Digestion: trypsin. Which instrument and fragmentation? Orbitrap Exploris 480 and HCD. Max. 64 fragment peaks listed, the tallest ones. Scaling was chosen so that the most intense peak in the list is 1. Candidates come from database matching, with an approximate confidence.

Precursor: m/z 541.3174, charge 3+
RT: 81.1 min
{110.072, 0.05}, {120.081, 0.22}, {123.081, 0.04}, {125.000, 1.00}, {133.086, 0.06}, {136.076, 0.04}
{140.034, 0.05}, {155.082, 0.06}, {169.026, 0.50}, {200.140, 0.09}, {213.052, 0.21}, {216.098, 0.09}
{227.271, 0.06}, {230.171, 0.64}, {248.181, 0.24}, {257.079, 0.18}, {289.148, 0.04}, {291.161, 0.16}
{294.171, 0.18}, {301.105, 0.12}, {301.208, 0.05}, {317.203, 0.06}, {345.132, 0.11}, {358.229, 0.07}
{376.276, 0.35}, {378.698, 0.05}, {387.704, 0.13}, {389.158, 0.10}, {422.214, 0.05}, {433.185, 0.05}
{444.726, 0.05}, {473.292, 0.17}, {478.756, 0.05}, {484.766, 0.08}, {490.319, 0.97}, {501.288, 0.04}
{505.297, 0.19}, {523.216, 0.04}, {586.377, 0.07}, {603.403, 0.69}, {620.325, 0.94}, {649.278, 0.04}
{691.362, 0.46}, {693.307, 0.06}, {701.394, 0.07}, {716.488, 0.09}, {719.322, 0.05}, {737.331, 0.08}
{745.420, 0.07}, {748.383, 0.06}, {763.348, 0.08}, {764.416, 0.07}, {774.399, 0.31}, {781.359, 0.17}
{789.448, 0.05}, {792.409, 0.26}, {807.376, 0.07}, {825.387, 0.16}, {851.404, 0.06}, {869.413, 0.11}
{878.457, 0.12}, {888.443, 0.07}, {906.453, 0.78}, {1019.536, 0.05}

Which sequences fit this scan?
(tmt)-AGFDATNILNK(tmt)
Confidence in the match: 99%
Could also be: nothing close

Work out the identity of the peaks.
Imm-F (120.081), internal TN (216.098), whole tag (230.171), b1+ (301.208), b2+ (358.229), y1+ (376.276), y2-NH3+ (473.292), y2+ (490.319), b3+ (505.297), y3-NH3+ (586.377), y3+ (603.403), b4+ (620.325), b5+ (691.362), y4+ (716.488), a6+ (764.416), b6-H2O+ (774.399), b6+ (792.409), a7+ (878.457), b7-H2O+ (888.443), b7+ (906.453), b8+ (1019.536)

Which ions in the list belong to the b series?
b1, b2, b3, b4, b5, b6, b7 and b8.